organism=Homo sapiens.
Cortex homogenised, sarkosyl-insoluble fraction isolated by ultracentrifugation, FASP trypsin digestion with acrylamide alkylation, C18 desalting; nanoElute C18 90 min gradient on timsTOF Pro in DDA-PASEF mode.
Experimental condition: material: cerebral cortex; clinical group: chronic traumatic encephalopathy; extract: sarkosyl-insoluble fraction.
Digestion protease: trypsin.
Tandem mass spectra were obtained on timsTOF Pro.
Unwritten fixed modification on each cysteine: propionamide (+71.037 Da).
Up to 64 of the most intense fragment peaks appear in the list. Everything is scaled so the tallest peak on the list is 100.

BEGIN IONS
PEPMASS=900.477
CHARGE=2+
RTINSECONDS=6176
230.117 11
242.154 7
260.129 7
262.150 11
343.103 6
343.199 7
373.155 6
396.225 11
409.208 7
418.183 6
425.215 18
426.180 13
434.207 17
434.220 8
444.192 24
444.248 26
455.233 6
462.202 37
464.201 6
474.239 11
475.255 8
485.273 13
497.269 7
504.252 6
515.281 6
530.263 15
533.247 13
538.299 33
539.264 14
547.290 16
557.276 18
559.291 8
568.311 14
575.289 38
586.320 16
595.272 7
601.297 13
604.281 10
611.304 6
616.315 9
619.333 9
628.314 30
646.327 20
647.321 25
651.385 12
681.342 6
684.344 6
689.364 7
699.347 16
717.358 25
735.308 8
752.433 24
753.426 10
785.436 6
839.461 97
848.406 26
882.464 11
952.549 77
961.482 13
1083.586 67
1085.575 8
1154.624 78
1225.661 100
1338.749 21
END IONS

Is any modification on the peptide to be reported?
No modifications to list.

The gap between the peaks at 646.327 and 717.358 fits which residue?
With a residue mass of 71.037, alanine (A) matches the gap of 71.031.

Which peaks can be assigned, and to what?
262.15	y2 +SR
425.22	y3 +Y
538.30	y4 +L
651.39	y5 +I
752.43	y6 +T
839.46	y7 +S
952.55	y8 +L
1083.59	y9 +M
1154.62	y10 +A
1225.66	y11 +A
1338.75	y12 +I
462.20	b5
575.29	b6 +I
646.33	b7 +A
717.36	b8 +A
848.41	b9 +M
961.48	b10 +L
373.16	b4-18
444.19	b5-18
557.28	b6-18
628.31	b7-18
699.35	b8-18
434.21	a5
547.29	a6
689.36	a8
343.20	internal-TGAI

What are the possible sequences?
MTTGAIAAMLSTILYSR
Conf.: 99%

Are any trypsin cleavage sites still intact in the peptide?
No missed sites.

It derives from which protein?
Proteasome subunit beta type-1 (PSMB1, P20618), residues 111 to 127.

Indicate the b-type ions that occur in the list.
b5, b6, b7, b8, b9 and b10.

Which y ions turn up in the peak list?
y2, y3, y4, y5, y6, y7, y8, y9, y10, y11 and y12.